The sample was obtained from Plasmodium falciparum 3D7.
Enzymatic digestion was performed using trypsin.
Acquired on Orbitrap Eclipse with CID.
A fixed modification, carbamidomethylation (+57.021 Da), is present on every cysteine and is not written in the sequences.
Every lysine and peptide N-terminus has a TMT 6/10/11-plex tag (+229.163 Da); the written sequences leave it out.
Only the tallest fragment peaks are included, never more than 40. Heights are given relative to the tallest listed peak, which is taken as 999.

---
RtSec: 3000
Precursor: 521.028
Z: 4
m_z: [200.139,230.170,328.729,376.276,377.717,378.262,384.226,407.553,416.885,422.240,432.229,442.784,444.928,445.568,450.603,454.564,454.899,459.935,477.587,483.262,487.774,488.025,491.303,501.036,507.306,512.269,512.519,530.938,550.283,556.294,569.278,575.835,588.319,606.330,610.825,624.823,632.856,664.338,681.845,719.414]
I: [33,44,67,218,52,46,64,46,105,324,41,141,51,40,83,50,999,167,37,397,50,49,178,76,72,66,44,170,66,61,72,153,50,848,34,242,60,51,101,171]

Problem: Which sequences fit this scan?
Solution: {"KS[Phospho]VEEHNIDDK": "99%"}

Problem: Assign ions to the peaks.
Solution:
454.899: b7^3
606.330: y3
483.262: b4-NH3^2
624.823: b6^2
376.276: y1
491.303: y2
719.414: y4
530.938: b9^3
575.835: b6-H3PO4^2
442.784: b4-H3PO4^2
416.885: b6^3
681.845: b7^2
507.306: b5-H3PO4^2
569.278: b10^3
328.729: b2-H3PO4^2
550.283: y7^2
556.294: b5^2
632.856: b7-H3PO4^2
377.717: b2^2
664.338: y9^2
588.319: y3-H2O
378.262: b3-H3PO4^2
230.170: cleaved tag

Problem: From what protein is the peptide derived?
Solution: RNA-binding protein musashi, putative (PF3D7_0916700, Q8I2Y5), residues 23 to 33.

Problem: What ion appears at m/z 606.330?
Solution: What appears at m/z 606.330 is y3, namely the last 3 residues (DDK), charge 1+.

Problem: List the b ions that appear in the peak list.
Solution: b2, b5, b6, b7, b9 and b10.

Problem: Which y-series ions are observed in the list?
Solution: y1, y2, y3, y4, y7 and y9.